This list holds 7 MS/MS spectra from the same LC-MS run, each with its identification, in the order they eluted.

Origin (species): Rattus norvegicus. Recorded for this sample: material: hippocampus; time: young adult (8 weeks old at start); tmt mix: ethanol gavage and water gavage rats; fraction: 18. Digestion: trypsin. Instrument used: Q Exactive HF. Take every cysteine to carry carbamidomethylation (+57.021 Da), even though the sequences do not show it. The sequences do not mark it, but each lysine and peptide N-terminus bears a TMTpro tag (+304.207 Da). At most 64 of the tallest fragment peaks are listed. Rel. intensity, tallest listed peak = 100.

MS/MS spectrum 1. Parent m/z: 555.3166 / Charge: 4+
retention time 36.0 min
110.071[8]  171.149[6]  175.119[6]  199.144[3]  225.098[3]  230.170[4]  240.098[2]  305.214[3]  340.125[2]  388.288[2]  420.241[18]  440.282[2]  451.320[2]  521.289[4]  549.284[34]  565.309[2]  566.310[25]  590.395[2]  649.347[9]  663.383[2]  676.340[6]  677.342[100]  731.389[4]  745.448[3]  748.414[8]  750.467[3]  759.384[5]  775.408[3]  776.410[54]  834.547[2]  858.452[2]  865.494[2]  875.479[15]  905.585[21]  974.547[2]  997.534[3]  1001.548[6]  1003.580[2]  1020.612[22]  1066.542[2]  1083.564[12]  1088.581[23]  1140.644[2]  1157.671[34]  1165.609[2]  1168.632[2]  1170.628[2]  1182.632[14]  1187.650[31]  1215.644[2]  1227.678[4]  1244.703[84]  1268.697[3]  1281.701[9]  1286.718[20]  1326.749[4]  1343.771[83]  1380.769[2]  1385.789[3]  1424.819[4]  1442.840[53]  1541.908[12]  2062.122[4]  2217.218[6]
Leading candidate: DEQVVVSHDANLKR
How sure: very high
Modifications: only the fixed ones; Calculated mass: 2217.2363 Da; Matched intensity: 75%; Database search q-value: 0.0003; Protein's organism: Rattus norvegicus; Precursor neutral mass: 2217.237 Da
Assignments: 175.119 [y1 +R], 834.547 [y4 +NLK], 905.585 [y5 +A], 1020.612 [y6 +D], 1157.671 [y7 +H], 1244.703 [y8 +S], 1343.771 [y9 +V], 1442.840 [y10 +V], 1541.908 [y11 +V], 420.241 [b1 +D], 549.284 [b2 +E], 677.342 [b3 +Q], 776.410 [b4 +V], 875.479 [b5 +V], 974.547 [b6 +V], 590.395 [y2-NH3], 1003.580 [y6-NH3], 1140.644 [y7-NH3], 1227.678 [y8-NH3], 1326.749 [y9-NH3], 663.383 [y9-H2O++], 1424.819 [y10-H2O], 759.384 [b4-NH3], 858.452 [b5-NH3], 521.289 [a2], 649.347 [a3], 748.414 [a4], 171.149 [int(VV-CO)], 199.144 [int(VV)], 225.098 [int(SH)], 340.125 [int(SHD)], 110.071 [immonium H], 305.214 [tag ion]

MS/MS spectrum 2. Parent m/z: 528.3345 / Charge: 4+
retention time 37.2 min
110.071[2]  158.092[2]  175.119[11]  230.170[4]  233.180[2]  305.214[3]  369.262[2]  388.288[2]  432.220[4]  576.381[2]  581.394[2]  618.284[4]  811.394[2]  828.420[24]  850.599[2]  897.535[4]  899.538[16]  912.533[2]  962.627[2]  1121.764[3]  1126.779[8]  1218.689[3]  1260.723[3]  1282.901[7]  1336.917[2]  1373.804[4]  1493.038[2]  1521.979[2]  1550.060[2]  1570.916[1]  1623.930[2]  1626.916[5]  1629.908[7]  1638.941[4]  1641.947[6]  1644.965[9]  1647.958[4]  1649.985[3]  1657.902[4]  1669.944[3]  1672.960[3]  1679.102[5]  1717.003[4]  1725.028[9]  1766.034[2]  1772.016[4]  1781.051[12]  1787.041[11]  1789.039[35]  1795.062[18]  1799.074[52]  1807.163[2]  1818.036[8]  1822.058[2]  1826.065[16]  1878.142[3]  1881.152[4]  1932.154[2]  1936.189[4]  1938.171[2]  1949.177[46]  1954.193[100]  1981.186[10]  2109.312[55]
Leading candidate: KLKPLGEQER
How sure: high
Modifications: only the fixed ones; Calculated mass: 2109.3092 Da; Matched intensity: 14%; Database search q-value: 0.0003; Protein's organism: Rattus norvegicus; Precursor neutral mass: 2109.309 Da
Assignments: 175.119 [y1 +R], 432.220 [y3 +QE], 618.284 [y5 +GE], 828.420 [y7 +PL], 1260.723 [y8 +K], 1373.804 [y9 +L], 369.262 [b1++ +K], 850.599 [b2 +L], 1282.901 [b3 +K], 1493.038 [b5 +PL], 1550.060 [b6 +G], 1679.102 [b7 +E], 1807.163 [b8 +Q], 1936.189 [b9 +E], 158.092 [y1-NH3], 811.394 [y7-NH3], 305.214 [tag ion]

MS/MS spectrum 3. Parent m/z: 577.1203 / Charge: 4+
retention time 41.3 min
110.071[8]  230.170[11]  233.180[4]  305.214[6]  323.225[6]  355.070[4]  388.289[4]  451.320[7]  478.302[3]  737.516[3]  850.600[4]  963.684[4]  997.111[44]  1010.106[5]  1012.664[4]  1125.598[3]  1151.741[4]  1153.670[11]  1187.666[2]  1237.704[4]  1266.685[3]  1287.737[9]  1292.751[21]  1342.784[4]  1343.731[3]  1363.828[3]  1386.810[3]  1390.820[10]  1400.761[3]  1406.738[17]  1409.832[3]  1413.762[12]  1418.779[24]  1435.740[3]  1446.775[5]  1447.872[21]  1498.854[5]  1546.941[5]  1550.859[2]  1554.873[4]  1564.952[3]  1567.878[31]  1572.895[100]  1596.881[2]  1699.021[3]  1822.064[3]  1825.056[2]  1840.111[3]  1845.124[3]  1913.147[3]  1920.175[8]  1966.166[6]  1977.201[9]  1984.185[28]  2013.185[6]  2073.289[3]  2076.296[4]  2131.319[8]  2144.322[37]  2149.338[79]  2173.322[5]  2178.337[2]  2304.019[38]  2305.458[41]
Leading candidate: KLINTDKEK
How sure: high
Modifications: only the fixed ones; Calculated mass: 2304.4523 Da; Matched intensity: 10%; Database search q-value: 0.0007; Protein's organism: Rattus norvegicus; Precursor neutral mass: 2304.452 Da
Assignments: 451.320 [y1 +K], 1012.664 [y3 +KE], 1342.784 [y6 +NTD], 737.516 [b1 +K], 850.600 [b2 +L], 963.684 [b3 +I], 2305.458 [parent], 305.214 [tag ion]

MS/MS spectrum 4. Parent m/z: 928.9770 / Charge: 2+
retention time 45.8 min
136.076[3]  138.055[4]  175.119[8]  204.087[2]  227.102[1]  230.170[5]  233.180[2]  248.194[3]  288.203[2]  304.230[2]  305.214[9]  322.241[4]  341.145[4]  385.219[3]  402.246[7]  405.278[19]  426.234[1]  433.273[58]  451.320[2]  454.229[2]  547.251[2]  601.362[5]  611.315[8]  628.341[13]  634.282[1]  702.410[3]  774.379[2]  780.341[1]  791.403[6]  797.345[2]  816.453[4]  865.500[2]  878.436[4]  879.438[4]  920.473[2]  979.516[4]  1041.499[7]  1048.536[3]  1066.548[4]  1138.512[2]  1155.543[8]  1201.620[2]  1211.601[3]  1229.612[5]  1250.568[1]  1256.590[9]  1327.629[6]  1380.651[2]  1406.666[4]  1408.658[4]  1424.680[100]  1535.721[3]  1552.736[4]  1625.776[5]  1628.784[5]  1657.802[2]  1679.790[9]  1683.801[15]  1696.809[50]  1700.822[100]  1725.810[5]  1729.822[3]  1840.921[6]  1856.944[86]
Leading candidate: QPATNYSYPENIR
How sure: very high
Modifications: only the fixed ones; Calculated mass: 1855.9389 Da; Matched intensity: 63%; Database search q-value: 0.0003; Protein's organism: Rattus norvegicus; Precursor neutral mass: 1855.939 Da
Assignments: 175.119 [y1 +R], 288.203 [y2 +I], 402.246 [y3 +N], 628.341 [y5 +PE], 791.403 [y6 +Y], 878.436 [y7 +S], 1041.499 [y8 +Y], 1155.543 [y9 +N], 1256.590 [y10 +T], 1327.629 [y11 +A], 1424.680 [y12 +P], 433.273 [b1 +Q], 601.362 [b3 +PA], 702.410 [b4 +T], 816.453 [b5 +N], 979.516 [b6 +Y], 1066.548 [b7 +S], 1229.612 [b8 +Y], 385.219 [y3-NH3], 611.315 [y5-NH3], 774.379 [y6-NH3], 1138.512 [y9-NH3], 1406.666 [y12-H2O], 1048.536 [b7-H2O], 1211.601 [b8-H2O], 1552.736 [b11-NH3], 405.278 [a1], 1201.620 [a8], 1856.944 [parent], 227.102 [int(PE)], 341.145 [int(PEN)], 454.229 [int(PENI)], 547.251 [int(PATNY)], 634.282 [int(PATNYS)], 136.076 [immonium Y], 305.214 [tag ion], 879.438 [y7 iso1]

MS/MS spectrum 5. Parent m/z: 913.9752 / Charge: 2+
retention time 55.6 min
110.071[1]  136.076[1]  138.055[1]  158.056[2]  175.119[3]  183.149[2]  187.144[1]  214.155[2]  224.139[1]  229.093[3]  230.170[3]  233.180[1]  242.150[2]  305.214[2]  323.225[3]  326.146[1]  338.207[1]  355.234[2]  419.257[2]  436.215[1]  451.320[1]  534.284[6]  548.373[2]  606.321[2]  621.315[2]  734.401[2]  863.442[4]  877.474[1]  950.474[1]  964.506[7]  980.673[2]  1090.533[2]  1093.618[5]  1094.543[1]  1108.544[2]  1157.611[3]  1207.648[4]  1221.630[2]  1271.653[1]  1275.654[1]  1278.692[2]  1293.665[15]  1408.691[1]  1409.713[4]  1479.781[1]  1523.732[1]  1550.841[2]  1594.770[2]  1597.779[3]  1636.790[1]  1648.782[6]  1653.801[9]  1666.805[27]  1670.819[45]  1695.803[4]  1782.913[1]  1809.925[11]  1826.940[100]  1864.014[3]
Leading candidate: NDSLESTGLGLSSSR
How sure: very high
Modifications: only the fixed ones; Calculated mass: 1825.9342 Da; Matched intensity: 48%; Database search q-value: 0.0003; Precursor neutral mass: 1825.936 Da
Assignments: 175.119 [y1 +R], 436.215 [y4 +SSS], 606.321 [y6 +GL], 877.474 [y9 +TGL], 964.506 [y10 +S], 1293.665 [y13 +SLE], 1408.691 [y14 +D], 419.257 [b1 +N], 534.284 [b2 +D], 621.315 [b3 +S], 734.401 [b4 +L], 863.442 [b5 +E], 950.474 [b6 +S], 1108.544 [b8 +TG], 1221.630 [b9 +L], 1275.654 [y13-H2O], 1090.533 [b8-H2O], 1826.940 [parent], 305.214 [tag ion]

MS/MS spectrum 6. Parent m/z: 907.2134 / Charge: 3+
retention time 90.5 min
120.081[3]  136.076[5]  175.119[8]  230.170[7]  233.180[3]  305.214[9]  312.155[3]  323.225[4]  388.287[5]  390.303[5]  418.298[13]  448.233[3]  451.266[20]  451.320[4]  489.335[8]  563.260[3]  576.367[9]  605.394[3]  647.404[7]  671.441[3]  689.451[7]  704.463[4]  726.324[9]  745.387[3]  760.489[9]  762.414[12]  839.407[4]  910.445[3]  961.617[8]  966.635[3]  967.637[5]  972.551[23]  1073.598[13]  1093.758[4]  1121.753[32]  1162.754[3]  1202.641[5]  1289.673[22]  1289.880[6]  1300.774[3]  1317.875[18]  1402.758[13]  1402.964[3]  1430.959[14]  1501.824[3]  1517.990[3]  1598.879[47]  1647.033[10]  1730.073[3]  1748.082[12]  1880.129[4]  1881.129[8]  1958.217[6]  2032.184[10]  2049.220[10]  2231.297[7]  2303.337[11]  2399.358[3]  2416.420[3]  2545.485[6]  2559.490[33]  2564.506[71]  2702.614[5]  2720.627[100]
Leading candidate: IASIKPVISETPLPVDLYR
How sure: very high
Modifications: only the fixed ones; Calculated mass: 2718.6181 Da; Matched intensity: 50%; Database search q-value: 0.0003; Protein's organism: Rattus norvegicus; Precursor neutral mass: 2718.618 Da
Assignments: 175.119 [y1 +R], 451.266 [y3 +LY], 762.414 [y6 +PVD], 972.551 [y8 +PL], 1073.598 [y9 +T], 1202.641 [y10 +E], 1289.673 [y11 +S], 1402.758 [y12 +I], 1501.824 [y13 +V], 1598.879 [y14 +P], 2231.297 [y17 +SIK], 418.298 [b1 +I], 489.335 [b2 +A], 576.367 [b3 +S], 689.451 [b4 +I], 1121.753 [b5 +K], 1317.875 [b7 +PV], 1430.959 [b8 +I], 1517.990 [b9 +S], 1647.033 [b10 +E], 1748.082 [b11 +T], 1958.217 [b13 +PL], 745.387 [y6-NH3], 671.441 [b4-H2O], 1730.073 [b11-H2O], 390.303 [a1], 1093.758 [a5], 1289.880 [a7], 1402.964 [a8], 312.155 [int(PVD)], 704.463 [int(ASIK)], 136.076 [immonium Y], 305.214 [tag ion]

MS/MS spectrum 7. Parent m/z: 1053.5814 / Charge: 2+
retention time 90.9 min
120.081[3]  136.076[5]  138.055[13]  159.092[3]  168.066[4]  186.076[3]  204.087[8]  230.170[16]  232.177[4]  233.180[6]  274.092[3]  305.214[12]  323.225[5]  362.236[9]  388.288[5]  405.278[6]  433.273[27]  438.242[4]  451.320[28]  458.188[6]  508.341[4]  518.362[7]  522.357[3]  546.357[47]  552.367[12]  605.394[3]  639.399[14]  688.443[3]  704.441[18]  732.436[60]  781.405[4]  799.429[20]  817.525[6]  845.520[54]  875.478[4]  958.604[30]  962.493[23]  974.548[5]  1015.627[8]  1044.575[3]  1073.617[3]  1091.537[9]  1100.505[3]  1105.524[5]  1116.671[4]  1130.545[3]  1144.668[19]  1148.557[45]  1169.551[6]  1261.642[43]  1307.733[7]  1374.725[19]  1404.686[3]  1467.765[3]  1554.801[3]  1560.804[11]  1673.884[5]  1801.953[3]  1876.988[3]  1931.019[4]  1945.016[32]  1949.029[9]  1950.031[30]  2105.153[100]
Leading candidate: GALWILGEYCSTK
How sure: very high
Modifications: only the fixed ones; Calculated mass: 2105.1476 Da; Matched intensity: 65%; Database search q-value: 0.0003; Protein's organism: Rattus norvegicus; Precursor neutral mass: 2105.148 Da
Assignments: 451.320 [y1 +K], 552.367 [y2 +T], 639.399 [y3 +S], 799.429 [y4 +C], 962.493 [y5 +Y], 1091.537 [y6 +E], 1148.557 [y7 +G], 1261.642 [y8 +L], 1374.725 [y9 +I], 1560.804 [y10 +W], 1673.884 [y11 +L], 362.236 [b1 +G], 433.273 [b2 +A], 546.357 [b3 +L], 732.436 [b4 +W], 845.520 [b5 +I], 958.604 [b6 +L], 1015.627 [b7 +G], 1144.668 [b8 +E], 1307.733 [b9 +Y], 1467.765 [b10 +C], 1554.801 [b11 +S], 1130.545 [y7-H2O], 405.278 [a2], 518.362 [a3], 704.441 [a4], 817.525 [a5], 1116.671 [a8], 1044.575 [parent-H2O++], 136.076 [immonium Y], 159.092 [immonium W], 305.214 [tag ion]